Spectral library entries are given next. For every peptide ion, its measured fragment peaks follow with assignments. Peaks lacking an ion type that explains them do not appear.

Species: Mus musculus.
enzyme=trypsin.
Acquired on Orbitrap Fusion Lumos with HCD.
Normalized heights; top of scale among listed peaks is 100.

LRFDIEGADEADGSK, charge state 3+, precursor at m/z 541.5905
147.112 ... 14 [y1]
406.192 ... 37 [y4]
477.226 ... 41 [y5]
532.285 ... 100 [b4]
606.268 ... 22 [y6]
645.369 ... 29 [b5]
721.297 ... 58 [y7]
831.432 ... 30 [b7]
849.351 ... 29 [y9]
Assignment confidence: very high

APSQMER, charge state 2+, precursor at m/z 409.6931
101.070 ... 3 [imm. Q]
141.101 ... 12 [a2]
157.096 ... 6 [int PS-CO]
169.096 ... 5 [b2]
175.118 ... 12 [y1]
185.091 ... 6 [int PS]
216.097 ... 6 [int SQ]
287.133 ... 4 [y2-NH3]
304.160 ... 4 [y2]
374.174 ... 18 [y6 2+]
418.173 ... 5 [y3-NH3]
435.200 ... 16 [y3]
545.247 ... 4 [y4-H2O]
546.232 ... 7 [y4-NH3]
563.258 ... 20 [y4]
632.279 ... 6 [y5-H2O]
633.266 ... 4 [y5-NH3]
650.289 ... 100 [y5]
747.342 ... 10 [y6]
Assignment confidence: very high